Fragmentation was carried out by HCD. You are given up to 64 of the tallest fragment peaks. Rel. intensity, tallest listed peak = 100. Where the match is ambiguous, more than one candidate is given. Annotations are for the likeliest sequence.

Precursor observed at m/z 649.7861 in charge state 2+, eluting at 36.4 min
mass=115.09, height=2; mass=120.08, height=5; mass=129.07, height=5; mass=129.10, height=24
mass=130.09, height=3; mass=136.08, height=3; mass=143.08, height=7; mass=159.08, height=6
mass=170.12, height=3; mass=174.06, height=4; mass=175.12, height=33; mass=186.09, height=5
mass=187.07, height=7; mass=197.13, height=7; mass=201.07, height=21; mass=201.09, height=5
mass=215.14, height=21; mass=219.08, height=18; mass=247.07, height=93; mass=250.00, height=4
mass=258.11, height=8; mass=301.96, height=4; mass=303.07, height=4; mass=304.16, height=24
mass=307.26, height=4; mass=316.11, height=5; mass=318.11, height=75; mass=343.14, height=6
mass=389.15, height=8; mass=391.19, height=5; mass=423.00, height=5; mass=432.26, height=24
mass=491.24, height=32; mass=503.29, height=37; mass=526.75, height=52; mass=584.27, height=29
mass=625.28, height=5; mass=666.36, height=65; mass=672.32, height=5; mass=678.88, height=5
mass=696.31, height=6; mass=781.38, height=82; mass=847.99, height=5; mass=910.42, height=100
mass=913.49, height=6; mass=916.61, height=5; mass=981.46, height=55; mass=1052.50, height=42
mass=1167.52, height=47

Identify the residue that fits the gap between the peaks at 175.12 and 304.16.
Delta = 129.04; match: glutamate (E) (residue mass 129.04).

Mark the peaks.
175.12 is y1 +R; 304.16 is y2 +E; 432.26 is y3 +K; 503.29 is y4 +A; 666.36 is y5 +Y; 781.38 is y6 +D; 391.19 is y6²⁺; 910.42 is y7 +E; 981.46 is y8 +A; 491.24 is y8²⁺; 1052.50 is y9 +A; 526.75 is y9²⁺; 1167.52 is y10 +D; 584.27 is y10²⁺; 247.07 is b2 +MD; 318.11 is b3 +A; 389.15 is b4 +A; 219.08 is a2; 115.09 is internal AA-CO; 143.08 is internal AA; 159.08 is internal DA-CO; 187.07 is internal DA; 201.09 is internal AE; 258.11 is internal DAA; 316.11 is internal AED; 136.08 is Y immonium

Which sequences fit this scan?
#1 MDAAEDYAKER (0.99)

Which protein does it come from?
Aspartate--tRNA ligase, cytoplasmic (DARS1, P14868), residues 18 to 28.

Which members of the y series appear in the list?
y1, y2, y3, y4, y5, y6, y7, y8, y9 and y10.

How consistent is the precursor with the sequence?
Expected m/z 649.7877; deviation -2.5 ppm.